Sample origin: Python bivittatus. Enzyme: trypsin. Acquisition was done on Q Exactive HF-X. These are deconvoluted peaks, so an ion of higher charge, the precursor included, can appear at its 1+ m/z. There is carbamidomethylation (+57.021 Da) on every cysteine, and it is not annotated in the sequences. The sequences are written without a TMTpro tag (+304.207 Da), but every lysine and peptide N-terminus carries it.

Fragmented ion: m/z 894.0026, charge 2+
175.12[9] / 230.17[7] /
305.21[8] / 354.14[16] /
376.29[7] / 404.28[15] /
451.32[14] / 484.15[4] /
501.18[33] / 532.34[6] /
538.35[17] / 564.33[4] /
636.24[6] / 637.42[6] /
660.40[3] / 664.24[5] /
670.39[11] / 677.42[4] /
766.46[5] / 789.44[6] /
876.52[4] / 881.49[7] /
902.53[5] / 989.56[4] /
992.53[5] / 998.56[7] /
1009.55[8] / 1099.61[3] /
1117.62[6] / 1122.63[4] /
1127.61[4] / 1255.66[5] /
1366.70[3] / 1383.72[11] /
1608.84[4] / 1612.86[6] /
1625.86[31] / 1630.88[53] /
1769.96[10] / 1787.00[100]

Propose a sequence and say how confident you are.
1. VQQELSQPGVLER [secure]

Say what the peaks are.
y1	175.12
whole tag	305.21
a1	376.29
b1	404.28
b2	532.34
b3	660.40
y6	670.39
b4	789.44
b5	902.53
b6	989.56
y9	998.56
b7-H2O	1099.61
b7	1117.62
y10	1127.61
y11	1255.66
y12-NH3	1366.70
y12	1383.72
prec	1787.00

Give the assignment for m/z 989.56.
What appears at m/z 989.56 is b6, namely the first 6 residues (VQQELS), charge 1+.

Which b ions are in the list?
b1, b2, b3, b4, b5, b6 and b7.

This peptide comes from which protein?
Glutathione synthetase (GSS, A0A9F5IWY5), residues 307 to 319.